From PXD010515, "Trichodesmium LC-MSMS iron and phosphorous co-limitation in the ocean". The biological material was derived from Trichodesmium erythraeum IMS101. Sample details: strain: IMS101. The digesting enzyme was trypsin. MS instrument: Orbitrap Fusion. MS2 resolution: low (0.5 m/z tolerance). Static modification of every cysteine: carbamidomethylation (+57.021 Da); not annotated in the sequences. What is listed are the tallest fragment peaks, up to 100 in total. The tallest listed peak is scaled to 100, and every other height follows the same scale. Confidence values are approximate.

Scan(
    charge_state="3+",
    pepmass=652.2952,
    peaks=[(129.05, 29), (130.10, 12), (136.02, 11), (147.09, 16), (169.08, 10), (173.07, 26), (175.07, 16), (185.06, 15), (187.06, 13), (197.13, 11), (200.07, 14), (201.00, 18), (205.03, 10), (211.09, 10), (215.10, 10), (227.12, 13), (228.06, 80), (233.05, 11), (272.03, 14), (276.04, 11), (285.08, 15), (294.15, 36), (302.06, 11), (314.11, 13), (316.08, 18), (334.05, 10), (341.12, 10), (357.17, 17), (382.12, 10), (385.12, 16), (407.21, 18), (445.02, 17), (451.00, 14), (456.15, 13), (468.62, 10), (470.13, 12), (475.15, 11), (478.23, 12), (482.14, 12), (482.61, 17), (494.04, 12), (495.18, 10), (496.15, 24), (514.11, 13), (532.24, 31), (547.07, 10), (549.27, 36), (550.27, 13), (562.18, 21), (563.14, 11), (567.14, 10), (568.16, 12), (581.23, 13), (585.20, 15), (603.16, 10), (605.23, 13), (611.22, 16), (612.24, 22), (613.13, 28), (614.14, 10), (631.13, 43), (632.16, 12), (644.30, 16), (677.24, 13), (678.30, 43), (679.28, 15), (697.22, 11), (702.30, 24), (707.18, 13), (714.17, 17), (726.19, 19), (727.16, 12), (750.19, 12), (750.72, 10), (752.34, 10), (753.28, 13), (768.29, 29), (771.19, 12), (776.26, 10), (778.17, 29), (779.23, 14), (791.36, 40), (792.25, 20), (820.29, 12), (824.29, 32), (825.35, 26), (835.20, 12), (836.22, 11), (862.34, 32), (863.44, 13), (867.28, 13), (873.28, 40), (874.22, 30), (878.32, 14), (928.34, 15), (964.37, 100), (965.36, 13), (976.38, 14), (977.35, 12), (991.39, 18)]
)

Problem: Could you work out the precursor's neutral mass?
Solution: 1953.864 Da, i.e. (m/z − 1.00728) × 3.

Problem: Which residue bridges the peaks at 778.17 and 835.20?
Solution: The distance between the peaks is 57.03, which fits the residue mass of glycine (G), 57.02.

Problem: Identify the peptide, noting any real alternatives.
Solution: M[Oxidation]HCSVM[Oxidation]GEEALEAAIFK
Reliability: 99%

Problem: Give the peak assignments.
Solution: 129.05 y1-H2O+, 147.09 y1+, 285.08 b2+, 294.15 y2+, 316.08 b5++, 407.21 y3+, 445.02 b3+, 478.23 y4+, 482.61 b8++, 514.11 b4-H2O+, 532.24 b4+ or y5-NH3+, 549.27 y5+, 550.27 y5+ isotope, 613.13 b5-H2O+, 614.14 b5-H2O+ isotope, 631.13 b5+, 632.16 b5+ isotope, 678.30 y6+, 679.28 y6+ isotope, 778.17 b6+, 779.23 b6+ isotope, 791.36 y7+, 792.25 y7+ isotope, 835.20 b7+, 862.34 y8+, 863.44 y8+ isotope, 964.37 b8+, 965.36 b8+ isotope, 991.39 y9+

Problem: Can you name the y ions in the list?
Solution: y1, y2, y3, y4, y5, y6, y7, y8 and y9.